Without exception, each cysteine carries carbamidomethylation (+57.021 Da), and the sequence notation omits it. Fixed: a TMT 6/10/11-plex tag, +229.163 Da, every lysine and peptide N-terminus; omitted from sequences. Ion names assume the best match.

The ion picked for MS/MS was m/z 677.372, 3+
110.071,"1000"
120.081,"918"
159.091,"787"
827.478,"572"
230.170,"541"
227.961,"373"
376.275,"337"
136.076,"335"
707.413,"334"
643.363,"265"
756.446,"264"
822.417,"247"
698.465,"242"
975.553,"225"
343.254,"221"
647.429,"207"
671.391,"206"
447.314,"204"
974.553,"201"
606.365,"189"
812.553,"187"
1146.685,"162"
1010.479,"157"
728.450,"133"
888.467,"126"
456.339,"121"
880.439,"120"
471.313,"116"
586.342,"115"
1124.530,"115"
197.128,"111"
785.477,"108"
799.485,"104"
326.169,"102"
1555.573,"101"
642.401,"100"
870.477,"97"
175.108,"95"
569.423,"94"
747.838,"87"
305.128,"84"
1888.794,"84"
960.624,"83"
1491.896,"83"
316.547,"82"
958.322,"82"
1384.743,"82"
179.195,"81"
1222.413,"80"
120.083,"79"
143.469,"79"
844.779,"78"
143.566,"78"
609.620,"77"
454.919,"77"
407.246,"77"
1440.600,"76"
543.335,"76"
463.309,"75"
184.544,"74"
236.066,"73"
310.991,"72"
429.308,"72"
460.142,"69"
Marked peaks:
120.081,imm(F)
159.091,imm(W)
827.478,b7
230.170,intact tag
376.275,y1
136.076,imm(Y)
707.413,y4
643.363,b5
756.446,b6
975.553,b8 isotope
343.254,b1
974.553,b8
606.365,y3
728.450,a6
471.313,b3
586.342,b4
799.485,a7
870.477,y5
Peptide: IGADGLAFWYTTEK, probability 99%
Modified residues: only the fixed ones; Molecular formula: C90[13C]8H146N18[15N]2O26; Monoisotopic mass: 2029.0926 Da; Explained intensity: 48%; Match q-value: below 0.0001; Organism: Drosophila melanogaster; Precursor neutral mass: 2029.094 Da; Residues the ladder does not order: G2-A3, T12-E13

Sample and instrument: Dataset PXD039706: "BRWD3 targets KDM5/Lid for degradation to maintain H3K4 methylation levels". Taxonomy: Drosophila melanogaster. The proteins were cleaved with trypsin. Measured on Orbitrap Fusion (HCD).